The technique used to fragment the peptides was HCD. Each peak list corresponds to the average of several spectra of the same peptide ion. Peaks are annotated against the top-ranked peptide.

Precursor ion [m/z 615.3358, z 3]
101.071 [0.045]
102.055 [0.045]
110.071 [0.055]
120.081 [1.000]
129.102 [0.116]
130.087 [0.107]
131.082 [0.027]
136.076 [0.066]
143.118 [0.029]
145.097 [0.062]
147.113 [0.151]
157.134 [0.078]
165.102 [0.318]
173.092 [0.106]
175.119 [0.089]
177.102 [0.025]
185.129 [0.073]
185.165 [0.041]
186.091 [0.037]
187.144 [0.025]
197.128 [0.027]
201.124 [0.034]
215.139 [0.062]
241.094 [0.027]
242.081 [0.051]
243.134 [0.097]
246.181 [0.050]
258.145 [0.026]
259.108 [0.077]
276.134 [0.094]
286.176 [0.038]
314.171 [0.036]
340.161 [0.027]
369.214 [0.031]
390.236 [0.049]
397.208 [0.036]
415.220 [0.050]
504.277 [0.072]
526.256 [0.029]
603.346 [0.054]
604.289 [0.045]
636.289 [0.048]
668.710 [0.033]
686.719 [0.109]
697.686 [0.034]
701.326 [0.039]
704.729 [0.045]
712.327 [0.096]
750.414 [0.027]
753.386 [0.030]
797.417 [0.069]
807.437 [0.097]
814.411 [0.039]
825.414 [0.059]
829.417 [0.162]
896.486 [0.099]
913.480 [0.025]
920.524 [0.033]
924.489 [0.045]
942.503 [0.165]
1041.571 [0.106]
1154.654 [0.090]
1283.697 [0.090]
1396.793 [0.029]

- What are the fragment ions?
  y1 at 147.113; y2 at 246.181; y4 at 390.236; y5 at 504.277; y6 at 603.346; y7 at 750.414; y8 at 807.437; y9 at 920.524; y12 at 1283.697; y13 at 1396.793; b2 at 276.134; b6 at 712.327; b7 at 825.414; b8 at 924.489; y1-H2O at 129.102; y1-NH3 at 130.087; b2-NH3 at 259.108; a7 at 797.417; a8 at 896.486; TA-CO internal at 145.097; AI-CO internal at 157.134; TA internal at 173.092; AI internal at 185.129; TAI internal at 286.176; immonium Q at 101.071; immonium F at 120.081

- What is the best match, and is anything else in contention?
  FQTAIELVIGFVNGSVK and a sodium ion in place of a proton (+21.982 Da), position not fixed by the fragments, almost certain, 99%

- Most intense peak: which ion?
  The signal at m/z 120.081 corresponds to immonium F, namely the immonium ion of phenylalanine.

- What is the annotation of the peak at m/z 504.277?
  What appears at m/z 504.277 is y5, namely the last 5 residues (NGSVK), charge 1+.

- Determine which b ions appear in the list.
  b2, b6, b7 and b8.

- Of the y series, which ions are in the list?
  y1, y2, y4, y5, y6, y7, y8, y9, y12 and y13.